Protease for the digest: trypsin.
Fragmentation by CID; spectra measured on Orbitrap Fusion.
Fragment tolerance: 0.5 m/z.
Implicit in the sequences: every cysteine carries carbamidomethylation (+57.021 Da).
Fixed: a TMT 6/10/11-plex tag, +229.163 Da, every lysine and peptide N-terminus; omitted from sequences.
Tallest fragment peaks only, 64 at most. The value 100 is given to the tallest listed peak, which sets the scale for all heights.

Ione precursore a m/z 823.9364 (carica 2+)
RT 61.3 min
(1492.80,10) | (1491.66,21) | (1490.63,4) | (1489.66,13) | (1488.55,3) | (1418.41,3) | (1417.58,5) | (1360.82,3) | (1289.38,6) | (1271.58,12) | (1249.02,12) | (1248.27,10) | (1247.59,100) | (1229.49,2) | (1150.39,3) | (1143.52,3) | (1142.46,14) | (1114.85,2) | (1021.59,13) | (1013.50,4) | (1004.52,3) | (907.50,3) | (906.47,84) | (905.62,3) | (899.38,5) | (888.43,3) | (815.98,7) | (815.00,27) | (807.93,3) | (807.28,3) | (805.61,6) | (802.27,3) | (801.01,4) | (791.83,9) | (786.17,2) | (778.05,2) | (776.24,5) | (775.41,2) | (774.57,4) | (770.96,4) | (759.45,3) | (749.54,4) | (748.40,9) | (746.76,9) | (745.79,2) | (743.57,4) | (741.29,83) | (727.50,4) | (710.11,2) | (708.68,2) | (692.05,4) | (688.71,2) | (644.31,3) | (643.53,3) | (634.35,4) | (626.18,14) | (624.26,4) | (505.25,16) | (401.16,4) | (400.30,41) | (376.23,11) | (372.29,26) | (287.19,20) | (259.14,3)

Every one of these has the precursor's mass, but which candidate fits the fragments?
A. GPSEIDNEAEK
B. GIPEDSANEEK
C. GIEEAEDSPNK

It is B, GIPEDSANEEK.

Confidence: 99%
Ion assignments: 259.14 = a1; 287.19 = b1; 372.29 = a2; 376.23 = y1; 400.30 = b2; 401.16 = b2 M+1; 505.25 = y2; 624.26 = y9^2+; 626.18 = b4; 634.35 = y3; 741.29 = b5; 748.40 = y4; 749.54 = y4 M+1; 815.00 = precursor-H2O^2+; 888.43 = y6-H2O; 899.38 = b7; 906.47 = y6; 907.50 = y6 M+1; 1004.52 = y7-NH3; 1013.50 = b8; 1021.59 = y7; 1142.46 = b9; 1143.52 = b9 M+1; 1229.49 = y9-H2O; 1247.59 = y9; 1271.58 = b10; 1360.82 = y10